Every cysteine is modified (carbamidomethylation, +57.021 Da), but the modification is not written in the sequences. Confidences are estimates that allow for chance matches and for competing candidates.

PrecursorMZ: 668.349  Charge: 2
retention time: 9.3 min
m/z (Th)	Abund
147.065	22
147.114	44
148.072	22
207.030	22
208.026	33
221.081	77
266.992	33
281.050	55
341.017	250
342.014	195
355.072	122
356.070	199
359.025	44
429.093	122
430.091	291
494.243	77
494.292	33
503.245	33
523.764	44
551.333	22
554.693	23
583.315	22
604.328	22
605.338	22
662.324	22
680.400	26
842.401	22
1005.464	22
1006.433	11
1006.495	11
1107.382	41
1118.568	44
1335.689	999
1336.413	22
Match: PASREDSVYLAK
Assignment confidence: 0.90
PTMs: none | Formula: C58H94N16O20 | Monoisotopic mass: 1334.6830 Da | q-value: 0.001 | Stretches of unproven order: P1-D6, S7-V8
Annotation:
147.114: y1
494.292: y4
680.400: y6
842.401: b8
1005.464: b9
503.245: b9^2+
1118.568: b10
1335.689: precursor

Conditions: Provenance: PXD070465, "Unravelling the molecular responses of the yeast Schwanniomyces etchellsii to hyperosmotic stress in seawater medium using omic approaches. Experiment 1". The sample: organism: Schwanniomyces etchellsii; strain: CECT 11406; material: yeast cells. enzyme=trypsin. Analysis was carried out on TripleTOF 6600+.